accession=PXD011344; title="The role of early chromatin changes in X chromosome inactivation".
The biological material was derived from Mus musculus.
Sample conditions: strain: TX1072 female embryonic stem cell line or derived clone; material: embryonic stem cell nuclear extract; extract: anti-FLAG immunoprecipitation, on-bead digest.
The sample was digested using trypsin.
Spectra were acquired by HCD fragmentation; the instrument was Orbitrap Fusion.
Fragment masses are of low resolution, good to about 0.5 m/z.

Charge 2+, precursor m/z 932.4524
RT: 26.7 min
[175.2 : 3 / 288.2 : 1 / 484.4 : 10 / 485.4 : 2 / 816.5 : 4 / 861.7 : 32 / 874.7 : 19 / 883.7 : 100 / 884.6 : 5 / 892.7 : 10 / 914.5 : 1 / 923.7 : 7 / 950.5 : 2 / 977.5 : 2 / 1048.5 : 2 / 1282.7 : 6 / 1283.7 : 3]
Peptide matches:
1. IGASSERDAPQTS(+79.97)PVLR (confidence 85%)
PTMs: phosphorylation on S13; Precursor mass error: +0.8 ppm; Intensity explained: 68%; Bonds covered: 5 of 16; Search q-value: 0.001; Source protein: RIKEN cDNA 2900026A02 gene (2900026A02Rik, A0A1B0GR85); Observed mass: 1862.890 Da; Order taken from the database: I1-D8, P10-S13, P14-V15
Peak labels: y1 (175.2), y2 (288.2), y4 (484.4), y8 (977.5), y9 (1048.5), b8 (816.5), y9-H3PO4 (950.5), b13-H3PO4 (1282.7), p-H3PO4(2+) (883.7), p-H2O(2+) (923.7), y4 isotope (485.4), b13-H3PO4 isotope (1283.7)